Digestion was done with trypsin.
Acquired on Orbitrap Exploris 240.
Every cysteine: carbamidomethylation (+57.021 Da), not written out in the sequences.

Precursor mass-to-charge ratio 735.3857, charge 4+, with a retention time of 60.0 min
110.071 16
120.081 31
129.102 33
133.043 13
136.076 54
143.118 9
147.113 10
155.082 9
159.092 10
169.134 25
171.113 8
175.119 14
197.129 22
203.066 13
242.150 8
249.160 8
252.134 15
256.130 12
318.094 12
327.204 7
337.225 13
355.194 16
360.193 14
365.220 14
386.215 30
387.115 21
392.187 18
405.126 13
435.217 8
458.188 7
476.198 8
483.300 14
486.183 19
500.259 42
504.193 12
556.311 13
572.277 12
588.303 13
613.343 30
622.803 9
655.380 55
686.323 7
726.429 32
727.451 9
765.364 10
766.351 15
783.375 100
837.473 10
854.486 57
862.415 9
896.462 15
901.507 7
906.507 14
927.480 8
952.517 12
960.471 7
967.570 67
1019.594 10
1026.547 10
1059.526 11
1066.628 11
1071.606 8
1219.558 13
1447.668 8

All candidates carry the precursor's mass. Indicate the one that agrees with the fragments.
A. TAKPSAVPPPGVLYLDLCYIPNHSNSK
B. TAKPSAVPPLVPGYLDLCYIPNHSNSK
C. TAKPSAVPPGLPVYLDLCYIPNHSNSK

C, peptide TAKPSAVPPGLPVYLDLCYIPNHSNSK.

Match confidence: 0.99
Peak annotations: {"110.071": "immonium H", "129.102": "y1-18", "133.043": "immonium C(cam)", "136.076": "immonium Y", "147.113": "y1", "155.082": "b2-18", "252.134": "int PPG", "256.130": "int PSA", "360.193": "int PVY", "365.220": "int AVPP", "392.187": "y7^2", "435.217": "y4", "556.311": "b6", "572.277": "y5", "588.303": "int PVYLD", "655.380": "b7", "686.323": "y6", "765.364": "y7-18", "766.351": "y7-17", "783.375": "y7", "862.415": "y14^2", "896.462": "y8", "906.507": "b10", "960.471": "y16^2", "1019.594": "b11", "1059.526": "y9", "1219.558": "y10", "1447.668": "y12"}